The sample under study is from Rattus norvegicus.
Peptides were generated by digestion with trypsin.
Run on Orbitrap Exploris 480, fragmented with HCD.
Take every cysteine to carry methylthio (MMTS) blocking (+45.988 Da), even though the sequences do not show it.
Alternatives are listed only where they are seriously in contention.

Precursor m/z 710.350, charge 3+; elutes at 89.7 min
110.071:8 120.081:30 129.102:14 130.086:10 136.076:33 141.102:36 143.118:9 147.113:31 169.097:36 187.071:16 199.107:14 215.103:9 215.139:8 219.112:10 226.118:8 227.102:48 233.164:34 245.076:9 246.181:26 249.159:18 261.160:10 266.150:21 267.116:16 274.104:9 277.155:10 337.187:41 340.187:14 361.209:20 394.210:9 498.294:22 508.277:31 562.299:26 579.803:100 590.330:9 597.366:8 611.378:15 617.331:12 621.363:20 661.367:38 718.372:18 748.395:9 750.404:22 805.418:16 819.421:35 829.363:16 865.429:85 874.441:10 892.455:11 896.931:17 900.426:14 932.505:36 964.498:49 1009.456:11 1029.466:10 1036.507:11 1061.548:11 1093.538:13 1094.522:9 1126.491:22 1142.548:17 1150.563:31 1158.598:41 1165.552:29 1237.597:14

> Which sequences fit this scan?
APPAPGAVSGSSGEVDELFDVK
Match probability: 98%

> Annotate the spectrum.
120.081	immonium F
129.102	y1-H2O
130.086	y1-NH3
141.102	a2
147.113	y1
169.097	b2
187.071	GE internal
215.103	VD internal
226.118	APG internal
233.164	LF-CO internal
245.076	DE internal
246.181	y2
261.160	LF internal
266.150	b3
274.104	SGE internal
337.187	b4
361.209	y3
394.210	PAPGA internal
508.277	y4
562.299	b7
621.363	y5
661.367	b8
748.395	b9
750.404	y6
805.418	b10
865.429	y7
874.441	b11-H2O
892.455	b11
896.931	y18 2+
964.498	y8
1036.507	b13
1093.538	y9
1150.563	y10
1165.552	b14
1237.597	y11

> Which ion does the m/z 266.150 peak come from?
m/z 266.150, ion b3, the first 3 residues (APP), charge 1+.

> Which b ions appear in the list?
b2, b3, b4, b7, b8, b9, b10, b11, b13 and b14.

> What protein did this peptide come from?
Coatomer subunit epsilon (Cope, A6KA59), residues 2 to 23; it is shared, with other genes numbering 1.

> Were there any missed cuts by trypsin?
No.